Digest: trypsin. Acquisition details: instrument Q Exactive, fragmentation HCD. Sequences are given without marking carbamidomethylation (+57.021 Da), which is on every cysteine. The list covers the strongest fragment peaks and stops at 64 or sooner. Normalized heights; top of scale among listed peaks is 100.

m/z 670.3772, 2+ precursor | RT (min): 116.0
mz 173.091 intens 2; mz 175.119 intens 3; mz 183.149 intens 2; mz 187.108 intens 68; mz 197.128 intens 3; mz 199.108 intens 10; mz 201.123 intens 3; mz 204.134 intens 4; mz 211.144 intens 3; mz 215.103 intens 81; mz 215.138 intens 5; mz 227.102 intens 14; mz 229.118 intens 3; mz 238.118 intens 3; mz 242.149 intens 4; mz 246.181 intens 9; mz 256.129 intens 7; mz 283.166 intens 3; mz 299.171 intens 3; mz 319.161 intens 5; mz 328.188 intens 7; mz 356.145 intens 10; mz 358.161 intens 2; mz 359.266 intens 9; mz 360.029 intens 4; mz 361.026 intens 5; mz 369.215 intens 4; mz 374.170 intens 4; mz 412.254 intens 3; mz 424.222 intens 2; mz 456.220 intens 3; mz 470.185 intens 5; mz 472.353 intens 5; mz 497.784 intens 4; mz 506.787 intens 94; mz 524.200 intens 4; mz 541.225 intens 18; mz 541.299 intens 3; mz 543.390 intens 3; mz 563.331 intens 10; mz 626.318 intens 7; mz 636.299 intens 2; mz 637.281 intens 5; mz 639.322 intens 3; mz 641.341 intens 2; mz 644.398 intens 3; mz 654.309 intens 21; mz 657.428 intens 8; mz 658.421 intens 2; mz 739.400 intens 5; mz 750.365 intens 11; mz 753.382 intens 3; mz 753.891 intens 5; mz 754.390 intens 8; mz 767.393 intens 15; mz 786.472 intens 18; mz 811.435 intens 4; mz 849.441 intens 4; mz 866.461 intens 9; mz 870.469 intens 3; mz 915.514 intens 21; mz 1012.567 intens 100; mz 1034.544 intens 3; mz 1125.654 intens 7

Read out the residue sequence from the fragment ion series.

With m/z 670.3772 and charge 2+, the precursor has a neutral mass of 1338.740 Da.

y series read C-terminus first; origin at water plus a proton (19.018):
y2 246.181: +227.163 = maybe K + V; order not shown
y3 359.266: +113.085 = L/I
y4 472.353: +113.087 = L/I
y5 543.390: +71.037 = A
y6 657.428: +114.038 = N
y7 786.472: +129.044 = E
y8 915.514: +129.042 = E
y9 1012.567: +97.053 = P
y10 1125.654: +113.087 = L/I
Gap between the last y ion and the whole peptide (MH+): 214.09 = maybe D + V; order not shown

b ladder, read from the N-terminal end, beginning with a proton (1.007):
b2 215.103: +214.096 = maybe D + V; order not shown
b3 328.188: +113.085 = L/I

These singly charged ions give only part of the sequence: {214.096}LPEENALL{227.163}. Each L may be isoleucine.

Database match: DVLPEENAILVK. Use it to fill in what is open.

214.096: DV, 214.095 by calculation
227.163: VK, 227.163 by calculation
Peptide mass: 1338.739 Da (calculated).

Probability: 99%
Matched peaks: {"internal-LP-CO": 183.149, "a2": 187.108, "internal-PE-CO": 199.108, "internal-LP": 211.144, "b2": 215.103, "internal-PE": 227.102, "y2": 246.181, "internal-NAI": 299.171, "b3": 328.188, "internal-PEE": 356.145, "y3": 359.266, "internal-NAIL": 412.254, "internal-PEEN": 470.185, "y4": 472.353, "y9-H2O^2": 497.784, "y9^2": 506.787, "internal-PEENA": 541.225, "y5": 543.390, "y10^2": 563.331, "internal-PEENAI": 654.309, "y6": 657.428, "y7": 786.472, "y8": 915.514, "y9": 1012.567, "y10": 1125.654}